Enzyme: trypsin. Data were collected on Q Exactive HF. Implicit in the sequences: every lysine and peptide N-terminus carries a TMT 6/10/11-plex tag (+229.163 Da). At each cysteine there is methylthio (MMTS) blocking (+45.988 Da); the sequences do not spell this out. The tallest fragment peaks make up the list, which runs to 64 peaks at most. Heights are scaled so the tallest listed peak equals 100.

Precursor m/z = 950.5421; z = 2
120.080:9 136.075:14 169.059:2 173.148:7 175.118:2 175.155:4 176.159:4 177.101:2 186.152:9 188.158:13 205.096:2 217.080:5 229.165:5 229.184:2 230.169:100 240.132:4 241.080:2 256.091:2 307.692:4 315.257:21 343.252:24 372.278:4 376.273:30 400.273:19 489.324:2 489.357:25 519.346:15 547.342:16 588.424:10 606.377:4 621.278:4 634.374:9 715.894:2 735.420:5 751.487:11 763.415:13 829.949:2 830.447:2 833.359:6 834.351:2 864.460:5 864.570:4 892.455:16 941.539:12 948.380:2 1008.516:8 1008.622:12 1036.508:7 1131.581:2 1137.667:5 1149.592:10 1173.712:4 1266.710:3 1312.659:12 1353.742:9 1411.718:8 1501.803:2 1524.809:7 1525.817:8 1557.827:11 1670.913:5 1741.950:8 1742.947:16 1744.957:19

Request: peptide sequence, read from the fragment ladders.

The precursor is at m/z 950.5421, its charge is 2+, and its neutral mass is 1899.070 Da.

y series | from C-terminus | start H2O + H+ (19.018):
y1 376.273: +357.255 = K(+229.16)
y2 489.357: +113.084 = L/I
y3 588.424: +99.067 = V
y4 751.487: +163.063 = Y
y5 864.570: +113.083 = L/I
y7 1008.622: +144.052 = tentatively G + S, order unknown
y8 1137.667: +129.045 = E
y9 1266.710: +129.043 = E
y10 1353.742: +87.032 = S
y12 1557.827: +204.085 = tentatively F + G, order unknown
From: last y ion; to: whole peptide (MH+); difference: 342.25 = L/I with the terminal +229.16

b series, read from the N-terminus, starting from a proton (1.007):
b1 343.252: +342.245 = L/I with the terminal +229.16
b2 400.273: +57.021 = G
b3 547.342: +147.069 = F
b4 634.374: +87.032 = S
b5 763.415: +129.041 = E
b6 892.455: +129.040 = E
b8 1036.508: +144.053 = tentatively G + S, order unknown
b9 1149.592: +113.084 = L/I
b10 1312.659: +163.067 = Y
b11 1411.718: +99.059 = V
b12 1524.809: +113.091 = L/I
Last b -> MH+ - H2O (whole peptide): 357.26 = K(+229.16)

Combined: LGFSEE{144.053}LYVLK. These steps give only the mass of each gap. Each L may be isoleucine.

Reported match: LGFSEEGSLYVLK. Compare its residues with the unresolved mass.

The gap of 144.053 is GS, calculated 144.053.
Whole peptide: calculated 1899.076 Da, measured 1899.070.

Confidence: 0.99
Identified fragments: 376.273 [y1], 489.357 [y2], 588.424 [y3], 751.487 [y4], 864.570 [y5], 1008.622 [y7], 1137.667 [y8], 1266.710 [y9], 1353.742 [y10], 1557.827 [y12], 343.252 [b1], 400.273 [b2], 547.342 [b3], 634.374 [b4], 763.415 [b5], 892.455 [b6], 1036.508 [b8], 1149.592 [b9], 1312.659 [b10], 1411.718 [b11], 1524.809 [b12], 1131.581 [b9-H2O], 315.257 [a1], 372.278 [a2], 519.346 [a3], 606.377 [a4], 735.420 [a5], 864.460 [a6], 1008.516 [a8], 941.539 [parent-H2O++], 177.101 [internal-GF-CO], 205.096 [internal-GF], 217.080 [internal-SE], 120.080 [imm. F], 136.075 [imm. Y], 230.169 [whole tag], 1525.817 [b12 isotope]